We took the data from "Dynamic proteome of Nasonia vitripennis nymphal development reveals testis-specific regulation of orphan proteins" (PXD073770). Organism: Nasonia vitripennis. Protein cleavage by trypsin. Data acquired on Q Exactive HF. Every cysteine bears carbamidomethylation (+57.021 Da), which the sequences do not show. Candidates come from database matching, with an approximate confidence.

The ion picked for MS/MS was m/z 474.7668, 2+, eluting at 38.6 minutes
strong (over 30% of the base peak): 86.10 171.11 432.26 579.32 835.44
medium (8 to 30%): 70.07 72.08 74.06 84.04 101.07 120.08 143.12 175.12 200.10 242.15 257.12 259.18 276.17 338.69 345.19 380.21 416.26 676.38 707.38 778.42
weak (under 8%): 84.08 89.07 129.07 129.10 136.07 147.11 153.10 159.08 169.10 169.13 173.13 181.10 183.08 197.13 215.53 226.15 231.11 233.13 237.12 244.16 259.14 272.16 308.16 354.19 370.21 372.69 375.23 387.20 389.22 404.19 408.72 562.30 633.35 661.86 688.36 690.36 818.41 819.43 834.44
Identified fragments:
72.08 imm V
74.06 imm T
84.04 imm Q-NH3
86.10 imm L/I
101.07 imm Q
120.08 imm F
129.07 internal GA
143.12 a2+
153.10 b2-H2O+
171.11 b2+
175.12 y1+
200.10 internal AQ
242.15 b3+
257.12 internal GAQ
259.14 y2-NH3+
276.17 y2+
345.19 y6-H2O++
354.19 y6++
370.21 b4+
375.23 y3+
404.19 internal GAQF
432.26 y4+
562.30 y5-NH3+
579.32 y5+
690.36 y6-NH3+
707.38 y6+
778.42 y7+
818.41 y8-NH3+
835.44 y8+
Possible identities:
* LGAQFGVTR	firm, 99%
Calculated monoisotopic mass: 947.5189 Da
Matched intensity: 75%
Bonds covered: 8 of 8
Organism: Nasonia vitripennis
Order not fixed by the main ion series: none
Probable co-eluting peptide: LGTPYLQR (2+), giving b3+ 272.16, y3+ 416.26, y5+ 676.38, y7+ 834.44